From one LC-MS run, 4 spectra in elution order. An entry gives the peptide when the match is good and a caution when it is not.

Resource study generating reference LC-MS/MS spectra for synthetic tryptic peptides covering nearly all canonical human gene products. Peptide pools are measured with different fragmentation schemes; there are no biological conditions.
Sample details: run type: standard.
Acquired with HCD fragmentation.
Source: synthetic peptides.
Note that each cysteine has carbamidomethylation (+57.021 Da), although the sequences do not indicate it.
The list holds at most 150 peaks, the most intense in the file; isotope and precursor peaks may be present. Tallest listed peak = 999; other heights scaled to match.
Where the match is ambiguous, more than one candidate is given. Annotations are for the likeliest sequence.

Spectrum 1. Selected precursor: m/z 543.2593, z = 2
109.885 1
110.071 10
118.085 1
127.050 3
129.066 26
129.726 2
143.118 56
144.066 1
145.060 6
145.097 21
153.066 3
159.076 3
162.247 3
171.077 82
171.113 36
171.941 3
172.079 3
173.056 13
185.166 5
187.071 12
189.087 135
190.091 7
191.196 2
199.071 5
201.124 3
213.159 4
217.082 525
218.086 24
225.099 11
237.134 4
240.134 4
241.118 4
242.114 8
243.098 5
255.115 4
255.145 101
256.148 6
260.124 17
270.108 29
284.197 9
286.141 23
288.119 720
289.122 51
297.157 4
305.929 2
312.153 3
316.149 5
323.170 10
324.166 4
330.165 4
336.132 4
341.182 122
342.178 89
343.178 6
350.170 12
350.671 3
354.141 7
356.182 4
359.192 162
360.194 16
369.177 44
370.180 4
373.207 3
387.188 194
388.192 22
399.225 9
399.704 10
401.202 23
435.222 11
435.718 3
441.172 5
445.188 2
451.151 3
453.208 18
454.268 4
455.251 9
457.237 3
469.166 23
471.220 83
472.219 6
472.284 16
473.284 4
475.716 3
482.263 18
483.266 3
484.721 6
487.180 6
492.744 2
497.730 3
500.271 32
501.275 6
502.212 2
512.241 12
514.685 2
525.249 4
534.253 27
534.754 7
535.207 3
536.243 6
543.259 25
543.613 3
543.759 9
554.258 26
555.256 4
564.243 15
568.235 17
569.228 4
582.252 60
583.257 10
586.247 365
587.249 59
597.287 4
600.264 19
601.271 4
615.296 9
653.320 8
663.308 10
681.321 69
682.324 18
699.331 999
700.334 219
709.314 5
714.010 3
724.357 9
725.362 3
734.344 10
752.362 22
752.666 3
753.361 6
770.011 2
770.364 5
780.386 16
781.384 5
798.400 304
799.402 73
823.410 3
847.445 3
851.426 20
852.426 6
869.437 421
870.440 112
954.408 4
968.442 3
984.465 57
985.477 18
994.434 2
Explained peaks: y1+ +V = 118.085, y2+ +H = 255.145, y3+ +S = 342.178, y4+ +E = 471.220, y5+ +D = 586.247, y6+ +L = 699.331, y6++ = 350.170, y7+ +V = 798.400, y7++ = 399.704, y8+ +A = 869.437, y8++ = 435.222, y9+ +D = 984.465, b2+ +TD = 217.082, b3+ +A = 288.119, b4+ +V = 387.188, b5+ +L = 500.271, b6+ +D = 615.296, b9++ +ESH = 484.721, y2-H2O+ = 237.134, y3-H2O+ = 324.166, y4-H2O+ = 453.208, y5-H2O+ = 568.235, y6-H2O+ = 681.321, y7-H2O+ = 780.386, y8-H2O+ = 851.426, b2-H2O+ = 199.071, b3-H2O+ = 270.108, b4-H2O+ = 369.177, b5-H2O+ = 482.263, b6-H2O+ = 597.287, b9-H2O++ = 475.716, a2+ = 189.087, a3+ = 260.124, a4+ = 359.192, precursor-H2O++ = 534.253, precursor++ = 543.259, int AV-CO = 143.118, int DA-CO = 159.076, int AV = 171.113, int VL-CO = 185.166, int DA = 187.071, int VL = 213.159, int SH = 225.099, int AVL = 284.197, int DAV = 286.141, int ESH-H2O = 336.132, int ESH = 354.141, int DAVL = 399.225, int DESH = 469.166, H immonium = 110.071, a2+ isotope = 190.091, b2+ isotope = 218.086, y2+ isotope = 256.148, b3+ isotope = 289.122, y3+ isotope = 343.178, y6++ isotope = 350.671, a4+ isotope = 360.194, b4-H2O+ isotope = 370.180, b4+ isotope = 388.192, y4+ isotope = 472.219, b5-H2O+ isotope = 483.266, b5+ isotope = 501.275, precursor-H2O++ isotope = 534.754, precursor++ isotope = 543.759, y5+ isotope = 587.249, y6-H2O+ isotope = 682.324, y6+ isotope = 700.334, y7-H2O+ isotope = 781.384, y7+ isotope = 799.402, y8-H2O+ isotope = 852.426, y8+ isotope = 870.440
Plausible peptides:
  TDAVLDESHV: 99%
Cleavages seen: 9 of 9

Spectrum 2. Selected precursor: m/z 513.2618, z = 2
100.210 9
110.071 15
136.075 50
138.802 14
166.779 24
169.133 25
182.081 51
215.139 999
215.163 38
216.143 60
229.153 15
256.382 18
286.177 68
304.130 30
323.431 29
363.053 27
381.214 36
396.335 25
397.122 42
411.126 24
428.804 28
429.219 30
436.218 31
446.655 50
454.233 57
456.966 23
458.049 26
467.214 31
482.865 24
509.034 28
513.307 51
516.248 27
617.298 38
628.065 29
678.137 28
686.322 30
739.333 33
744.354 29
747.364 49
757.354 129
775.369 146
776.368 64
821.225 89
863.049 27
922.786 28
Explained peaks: y2+ +PV = 215.139, b3-H2O+ = 304.130, Y immonium = 136.075, y2+ isotope = 216.143
Plausible peptides:
  YSASTSTLPV: 60%

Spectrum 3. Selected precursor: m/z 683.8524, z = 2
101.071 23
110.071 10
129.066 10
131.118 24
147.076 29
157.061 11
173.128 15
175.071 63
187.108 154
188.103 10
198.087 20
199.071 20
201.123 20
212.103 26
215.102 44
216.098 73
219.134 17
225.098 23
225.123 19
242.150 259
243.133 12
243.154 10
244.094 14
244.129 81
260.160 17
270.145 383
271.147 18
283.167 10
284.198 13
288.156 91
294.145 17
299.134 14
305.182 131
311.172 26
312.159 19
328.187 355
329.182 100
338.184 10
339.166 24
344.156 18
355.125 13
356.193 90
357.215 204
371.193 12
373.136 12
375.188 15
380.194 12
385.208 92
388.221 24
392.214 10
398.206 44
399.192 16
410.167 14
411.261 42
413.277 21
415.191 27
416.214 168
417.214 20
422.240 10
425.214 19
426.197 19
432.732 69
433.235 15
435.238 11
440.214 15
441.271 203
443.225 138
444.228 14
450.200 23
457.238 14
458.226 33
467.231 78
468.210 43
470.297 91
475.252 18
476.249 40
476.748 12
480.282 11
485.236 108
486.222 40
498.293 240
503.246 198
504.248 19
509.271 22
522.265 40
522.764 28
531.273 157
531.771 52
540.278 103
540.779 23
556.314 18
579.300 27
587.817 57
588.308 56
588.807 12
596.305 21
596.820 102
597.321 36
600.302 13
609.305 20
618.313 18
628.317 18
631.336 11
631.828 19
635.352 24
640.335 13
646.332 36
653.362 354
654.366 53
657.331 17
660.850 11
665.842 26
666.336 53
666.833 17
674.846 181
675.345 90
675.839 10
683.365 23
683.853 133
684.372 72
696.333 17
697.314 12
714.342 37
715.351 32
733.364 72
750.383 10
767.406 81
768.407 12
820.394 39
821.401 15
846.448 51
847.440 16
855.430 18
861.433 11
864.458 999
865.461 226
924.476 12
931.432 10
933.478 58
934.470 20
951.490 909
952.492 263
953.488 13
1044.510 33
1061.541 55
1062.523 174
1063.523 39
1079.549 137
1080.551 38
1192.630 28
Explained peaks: y2+ +SL = 219.134, y3+ +H = 356.193, y4+ +S = 443.225, y5+ +L = 556.314, y6+ +P = 653.362, y7+ +N = 767.406, y8+ +P = 864.458, y8++ = 432.732, y9+ +S = 951.490, y9++ = 476.249, y10+ +Q = 1079.549, y10++ = 540.278, y11+ +L = 1192.630, y11++ = 596.820, y12++ +S = 640.335, b2+ +SS = 175.071, b3+ +L = 288.156, b4+ +Q = 416.214, b5+ +S = 503.246, b6+ +P = 600.302, b7+ +N = 714.342, b9+ +PL = 924.476, y2-H2O+ = 201.123, y3-H2O+ = 338.184, y4-H2O+ = 425.214, y6-H2O+ = 635.352, y7-NH3+ = 750.383, y8-H2O+ = 846.448, y9-H2O+ = 933.478, y9-NH3+ = 934.470, y10-H2O+ = 1061.541, y10-NH3+ = 1062.523, y10-H2O++ = 531.273, y11-H2O++ = 587.817, y11-NH3++ = 588.308, y12-H2O++ = 631.336, y12-NH3++ = 631.828, b2-H2O+ = 157.061, b3-H2O+ = 270.145, b4-H2O+ = 398.206, b4-NH3+ = 399.192, b5-H2O+ = 485.236, b5-NH3+ = 486.222, b7-H2O+ = 696.333, b7-NH3+ = 697.314, b12-H2O++ = 609.305, a2+ = 147.076, a3+ = 260.160, a4+ = 388.221, a5+ = 475.252, precursor-H2O++ = 674.846, precursor++ = 683.853, int QS-CO = 188.103, int QS-H2O = 198.087, int PN = 212.103, int QS = 216.098, int SH = 225.098, int LQ = 242.150, int SPN = 299.134, int SLQ-H2O = 311.172, int SLQ = 329.182, int PNPL = 422.240, int PLSH = 435.238, int PNPLS = 509.271, int PLSHS = 522.265, int PNPLSH = 646.332, Q immonium = 101.071, H immonium = 110.071, int LQ isotope = 243.154, b3-H2O+ isotope = 271.147, b4+ isotope = 417.214, y8++ isotope = 433.235, y4+ isotope = 444.228, y9++ isotope = 476.748, b5+ isotope = 504.248, y10-H2O++ isotope = 531.771, y10++ isotope = 540.779, y11-NH3++ isotope = 588.807, y11++ isotope = 597.321, y6+ isotope = 654.366, precursor-H2O++ isotope = 675.345, b7+ isotope = 715.351, y7+ isotope = 768.407, y8+ isotope = 865.461, y9+ isotope = 952.492, y9+ 2nd isotope = 953.488, y10-NH3+ isotope = 1063.523, y10+ isotope = 1080.551
Plausible peptides:
  SSLQSPNPLSHSL: 99%
Cleavages seen: 11 of 12

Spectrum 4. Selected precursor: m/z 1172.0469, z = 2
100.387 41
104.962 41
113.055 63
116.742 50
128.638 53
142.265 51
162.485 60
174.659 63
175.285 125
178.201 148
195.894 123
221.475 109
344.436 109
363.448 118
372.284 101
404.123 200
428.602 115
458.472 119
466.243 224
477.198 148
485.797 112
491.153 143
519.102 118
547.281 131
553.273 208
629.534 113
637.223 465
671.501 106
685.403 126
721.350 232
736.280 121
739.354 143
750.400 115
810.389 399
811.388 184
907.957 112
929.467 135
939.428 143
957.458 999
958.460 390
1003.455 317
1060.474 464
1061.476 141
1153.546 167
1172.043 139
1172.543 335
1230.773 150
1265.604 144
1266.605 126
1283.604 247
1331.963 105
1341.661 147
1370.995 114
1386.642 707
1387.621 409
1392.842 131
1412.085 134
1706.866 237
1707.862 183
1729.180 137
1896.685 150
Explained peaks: y5+ = 477.198, y6+ +C = 637.223, y10+ = 1003.455, y11+ +G = 1060.474, y15+ = 1386.642, b4+ = 466.243, b5+ +S = 553.273, b6+ +W = 739.354, b7+ +A = 810.389, b8+ +F = 957.458, b12+ = 1283.604, b17+ = 1706.866, b6-H2O+ = 721.350, b12-H2O+ = 1265.604, a8+ = 929.467, precursor++ = 1172.043, int CAGD = 404.123, b7+ isotope = 811.388, b8+ isotope = 958.460, y11+ isotope = 1061.476, precursor++ isotope = 1172.543, b12-H2O+ isotope = 1266.605, b17+ isotope = 1707.862
Plausible peptides:
  SQHLSWAFPGTAGPGLVCAGDSQ: 90%
Cleavages seen: 9 of 22